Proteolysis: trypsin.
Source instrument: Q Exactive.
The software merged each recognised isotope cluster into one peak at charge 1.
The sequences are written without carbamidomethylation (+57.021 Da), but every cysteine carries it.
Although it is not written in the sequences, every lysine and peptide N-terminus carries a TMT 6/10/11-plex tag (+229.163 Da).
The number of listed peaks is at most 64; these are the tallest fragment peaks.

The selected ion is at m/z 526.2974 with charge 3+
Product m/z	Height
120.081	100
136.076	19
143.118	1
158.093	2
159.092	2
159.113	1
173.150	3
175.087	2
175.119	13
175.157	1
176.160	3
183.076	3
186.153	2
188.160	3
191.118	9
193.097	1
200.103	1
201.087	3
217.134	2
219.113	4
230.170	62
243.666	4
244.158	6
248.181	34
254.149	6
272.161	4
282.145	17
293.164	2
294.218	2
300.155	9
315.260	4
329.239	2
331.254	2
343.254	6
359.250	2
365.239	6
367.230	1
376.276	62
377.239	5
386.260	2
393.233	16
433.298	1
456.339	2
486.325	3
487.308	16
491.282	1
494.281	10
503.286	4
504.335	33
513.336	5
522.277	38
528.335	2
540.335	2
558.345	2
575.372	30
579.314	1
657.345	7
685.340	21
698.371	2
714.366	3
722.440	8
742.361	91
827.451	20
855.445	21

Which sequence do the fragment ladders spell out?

A neutral mass of 1575.870 Da follows from the precursor at m/z 526.2974 with charge 3+.

Stepping through the y ions from the C-terminus, beginning from water plus a proton (19.018):
y1 376.276: +357.258 = K(+229.16)
y2 504.335: +128.059 = Q
y3 575.372: +71.037 = A
y4 722.440: +147.068 = F
End of the y ladder to MH+: 854.44 = a gap (residues unknown)

b series, read from the N-terminus, beginning at a proton (1.007):
b1 393.233: +392.226 = Y with the terminal +229.16
b2 522.277: +129.044 = E
b3 685.340: +163.063 = Y
b4 742.361: +57.021 = G
b5 855.445: +113.084 = L/I

The peptide YEYGIFAQK is the match, with a theoretical mass of 1575.870 Da. The ladders do not distinguish L from I.

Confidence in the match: firm, 99%
Matched peaks:
  376.276 y1
  504.335 y2
  575.372 y3
  722.440 y4
  393.233 b1
  522.277 b2
  685.340 b3
  742.361 b4
  855.445 b5
  359.250 y1-NH3
  486.325 y2-H2O
  487.308 y2-NH3
  244.158 y2-NH3(2+)
  558.345 y3-NH3
  365.239 a1
  494.281 a2
  657.345 a3
  714.366 a4
  827.451 a5
  191.118 FA-CO internal
  200.103 AQ internal
  219.113 FA internal
  120.081 immonium F
  136.076 immonium Y
  230.170 intact tag